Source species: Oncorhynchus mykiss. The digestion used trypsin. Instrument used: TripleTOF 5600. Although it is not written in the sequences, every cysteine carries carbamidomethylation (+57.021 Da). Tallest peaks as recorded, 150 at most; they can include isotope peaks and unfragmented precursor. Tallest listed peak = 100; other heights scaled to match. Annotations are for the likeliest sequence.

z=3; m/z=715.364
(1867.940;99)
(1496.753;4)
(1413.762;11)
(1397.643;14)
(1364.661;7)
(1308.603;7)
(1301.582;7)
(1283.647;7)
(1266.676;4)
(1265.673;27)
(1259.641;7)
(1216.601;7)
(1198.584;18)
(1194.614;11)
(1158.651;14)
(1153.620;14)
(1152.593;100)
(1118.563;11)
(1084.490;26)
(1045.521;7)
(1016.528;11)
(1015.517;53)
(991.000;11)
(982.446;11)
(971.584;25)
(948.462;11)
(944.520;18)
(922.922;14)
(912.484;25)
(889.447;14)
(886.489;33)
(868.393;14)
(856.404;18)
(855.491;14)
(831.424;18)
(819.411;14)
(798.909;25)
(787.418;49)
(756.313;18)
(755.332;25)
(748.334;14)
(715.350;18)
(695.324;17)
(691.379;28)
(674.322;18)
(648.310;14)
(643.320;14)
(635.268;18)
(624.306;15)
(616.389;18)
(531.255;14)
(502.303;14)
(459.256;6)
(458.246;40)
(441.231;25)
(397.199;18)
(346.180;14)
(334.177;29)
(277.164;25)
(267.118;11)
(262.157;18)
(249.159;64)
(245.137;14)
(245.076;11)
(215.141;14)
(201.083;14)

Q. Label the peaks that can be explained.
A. [(458.246, "y3 +PWR"), (674.322, "y5 +SE"), (787.418, "y6 +L"), (886.489, "y7 +V"), (1015.517, "y8 +E"), (1152.593, "y9 +H"), (1265.673, "y10 +L"), (798.909, "y13^2 +SPF"), (1867.940, "y16 +GVD"), (991.000, "y17^2 +L"), (334.177, "b3 +YLG"), (441.231, "y3-NH3"), (249.159, "a2"), (1016.528, "y8 13C"), (1266.676, "y10 13C")]

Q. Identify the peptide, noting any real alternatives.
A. YLGVDSPFLHEVLSEPWR
Confidence: very high

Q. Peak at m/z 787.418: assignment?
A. The ion y6 gives the peak at m/z 787.418; it corresponds to the last 6 residues (LSEPWR), charge 1+.